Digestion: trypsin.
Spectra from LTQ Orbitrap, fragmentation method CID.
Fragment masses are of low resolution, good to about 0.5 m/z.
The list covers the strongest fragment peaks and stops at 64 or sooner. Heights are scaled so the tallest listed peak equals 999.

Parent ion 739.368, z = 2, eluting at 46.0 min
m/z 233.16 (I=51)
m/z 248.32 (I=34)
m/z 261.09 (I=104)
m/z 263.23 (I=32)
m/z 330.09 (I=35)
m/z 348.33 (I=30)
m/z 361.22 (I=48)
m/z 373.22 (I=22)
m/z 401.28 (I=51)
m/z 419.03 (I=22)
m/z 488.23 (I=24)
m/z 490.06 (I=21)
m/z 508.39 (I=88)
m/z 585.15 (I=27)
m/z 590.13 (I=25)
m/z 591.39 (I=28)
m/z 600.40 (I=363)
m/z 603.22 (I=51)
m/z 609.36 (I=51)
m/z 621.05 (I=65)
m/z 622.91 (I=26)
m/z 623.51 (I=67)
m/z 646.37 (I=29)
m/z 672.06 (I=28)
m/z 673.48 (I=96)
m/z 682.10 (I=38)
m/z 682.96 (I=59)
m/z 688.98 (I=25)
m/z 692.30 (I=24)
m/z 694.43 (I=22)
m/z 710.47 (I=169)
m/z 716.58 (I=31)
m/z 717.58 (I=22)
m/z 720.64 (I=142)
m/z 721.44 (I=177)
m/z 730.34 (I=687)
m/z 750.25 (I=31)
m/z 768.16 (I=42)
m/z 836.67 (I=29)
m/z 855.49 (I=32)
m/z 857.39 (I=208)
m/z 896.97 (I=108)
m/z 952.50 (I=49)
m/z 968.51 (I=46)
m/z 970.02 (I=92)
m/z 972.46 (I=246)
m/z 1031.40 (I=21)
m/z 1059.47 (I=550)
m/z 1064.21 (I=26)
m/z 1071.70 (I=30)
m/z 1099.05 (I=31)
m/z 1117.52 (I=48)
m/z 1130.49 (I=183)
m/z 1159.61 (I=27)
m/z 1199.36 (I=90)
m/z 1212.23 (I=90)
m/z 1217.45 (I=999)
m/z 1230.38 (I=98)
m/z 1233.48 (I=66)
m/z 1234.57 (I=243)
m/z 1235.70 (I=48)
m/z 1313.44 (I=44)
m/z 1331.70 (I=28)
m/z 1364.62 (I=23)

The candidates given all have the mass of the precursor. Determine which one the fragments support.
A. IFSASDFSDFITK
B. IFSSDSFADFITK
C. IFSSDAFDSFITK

Which one? A, IFSASDFSDFITK.

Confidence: almost certain
Marked peaks: a2 = 233.16 | y2 = 248.32 | b2 = 261.09 | b3-H2O = 330.09 | b3 = 348.33 | y3 = 361.22 | b4-H2O = 401.28 | b4 = 419.03 | b5-H2O = 488.23 | y4 = 508.39 | y11-H2O++ = 600.40 | b6-H2O = 603.22 | y11++ = 609.36 | b6 = 621.05 | y12++ = 682.96 | y6-H2O = 692.30 | y6 = 710.47 | parent-H2O++ = 730.34 | b7-H2O = 750.25 | b7 = 768.16 | b8 = 855.49 | y7 = 857.39 | b9-H2O = 952.50 | y8 = 972.46 | y9 = 1059.47 | b10 = 1117.52 | y10 = 1130.49 | y11 = 1217.45 | b11 = 1230.38 | b12-H2O = 1313.44 | b12 = 1331.70 | y12 = 1364.62